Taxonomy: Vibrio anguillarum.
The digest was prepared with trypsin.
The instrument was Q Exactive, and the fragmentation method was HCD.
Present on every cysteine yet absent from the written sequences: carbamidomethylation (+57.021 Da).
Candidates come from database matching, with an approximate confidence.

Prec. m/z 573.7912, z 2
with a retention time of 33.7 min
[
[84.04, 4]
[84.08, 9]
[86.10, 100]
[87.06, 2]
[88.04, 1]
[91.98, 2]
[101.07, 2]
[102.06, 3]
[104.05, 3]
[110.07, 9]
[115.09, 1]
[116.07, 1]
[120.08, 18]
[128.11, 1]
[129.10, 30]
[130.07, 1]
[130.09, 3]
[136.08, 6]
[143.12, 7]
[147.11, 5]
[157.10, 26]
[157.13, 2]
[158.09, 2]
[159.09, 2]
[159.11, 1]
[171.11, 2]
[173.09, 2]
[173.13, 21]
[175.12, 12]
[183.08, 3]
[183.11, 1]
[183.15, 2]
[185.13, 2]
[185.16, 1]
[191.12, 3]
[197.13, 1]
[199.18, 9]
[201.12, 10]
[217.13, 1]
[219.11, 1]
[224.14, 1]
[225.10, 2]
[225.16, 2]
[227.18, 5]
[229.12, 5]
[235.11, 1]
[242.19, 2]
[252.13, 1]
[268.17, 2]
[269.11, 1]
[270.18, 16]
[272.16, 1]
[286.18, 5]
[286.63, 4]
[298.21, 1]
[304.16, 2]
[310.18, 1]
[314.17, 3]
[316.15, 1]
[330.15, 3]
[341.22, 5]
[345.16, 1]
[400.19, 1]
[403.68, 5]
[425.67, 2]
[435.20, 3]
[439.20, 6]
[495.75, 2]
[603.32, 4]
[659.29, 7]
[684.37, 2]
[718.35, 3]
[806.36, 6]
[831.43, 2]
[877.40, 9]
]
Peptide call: (+43.01)-LIAFSHMER (90%)
Modified residues: carbamylation on the N-terminus; Theoretical neutral mass: 1145.5652 Da; Error: +2.3 ppm; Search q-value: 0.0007; Protein match: 5'-nucleotidase (EAY07_04675, A0AAW4AEX2); Location: 391-399; Protein's organism: Vibrio anguillarum; Measured neutral mass: 1145.568 Da; Residues whose order the peaks leave open: none
Matched peaks: {"immonium L/I": 86.10, "a1": 129.10, "b1": 157.10, "immonium F": 120.08, "b2": 270.18, "y1": 175.12, "immonium H": 110.07, "y7": 877.40, "y5": 659.29, "y6": 806.36, "y7²⁺": 439.20, "y6²⁺": 403.68, "b3": 341.22, "immonium E-H2O": 84.04, "y4²⁺": 286.63, "immonium M": 104.05, "y5²⁺": 330.15, "immonium E": 102.06, "int. AF-CO": 191.12, "y3": 435.20, "y8²⁺": 495.75, "int. IA-CO": 157.13, "int. IA": 185.13, "a2": 242.19, "y2": 304.16, "int. SH": 225.10, "y1-NH3": 158.09, "int. FS": 235.11, "int. HM": 269.11, "int. AF": 219.11}